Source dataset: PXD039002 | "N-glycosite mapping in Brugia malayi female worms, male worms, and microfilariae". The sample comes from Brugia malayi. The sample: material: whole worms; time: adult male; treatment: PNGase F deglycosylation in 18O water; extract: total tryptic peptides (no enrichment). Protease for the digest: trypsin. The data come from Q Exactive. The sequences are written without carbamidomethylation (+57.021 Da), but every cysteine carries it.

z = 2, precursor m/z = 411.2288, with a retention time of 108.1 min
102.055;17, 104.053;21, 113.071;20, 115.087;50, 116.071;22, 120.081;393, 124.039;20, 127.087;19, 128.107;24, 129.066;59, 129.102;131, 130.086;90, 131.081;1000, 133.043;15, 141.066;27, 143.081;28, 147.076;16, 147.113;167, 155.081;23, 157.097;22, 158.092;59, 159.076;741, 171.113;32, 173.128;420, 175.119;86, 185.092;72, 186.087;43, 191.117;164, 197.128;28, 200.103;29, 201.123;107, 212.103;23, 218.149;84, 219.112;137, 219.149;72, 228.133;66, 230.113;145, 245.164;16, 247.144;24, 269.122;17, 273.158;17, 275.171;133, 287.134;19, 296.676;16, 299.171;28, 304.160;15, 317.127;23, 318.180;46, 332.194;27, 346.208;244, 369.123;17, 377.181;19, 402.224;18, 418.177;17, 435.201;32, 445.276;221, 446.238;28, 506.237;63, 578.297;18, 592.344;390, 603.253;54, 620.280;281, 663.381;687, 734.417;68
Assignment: SAAFVAGAK (0.99)
Elemental formula: C37H60N10O11
Precursor mass error: -1.5 ppm
Source protein: Malate dehydrogenase (bma-mdh-2, A0A0H5SP26)
Species: Brugia malayi
Precursor neutral mass: 820.443 Da
Ion assignments: internal-AA-CO (115.087) | imm. F (120.081) | internal-AG (129.066) | y1-H2O (129.102) | y1-NH3 (130.086) | a2 (131.081) | b2-H2O (141.066) | internal-AA (143.081) | y1 (147.113) | b2 (159.076) | internal-VA (171.113) | internal-AF-CO (191.117) | internal-AGA (200.103) | y2-NH3 (201.123) | b3-H2O (212.103) | y2 (218.149) | internal-AF (219.112) | internal-FV-CO (219.149) | internal-VAG (228.133) | b3 (230.113) | internal-FV (247.144) | y3 (275.171) | y6++ (296.676) | internal-VAGA (299.171) | internal-AFV (318.180) | y7++ (332.194) | y4 (346.208) | b4 (377.181) | prec-H2O++ (402.224) | y5 (445.276) | y6 (592.344) | y7 (663.381) | y8 (734.417)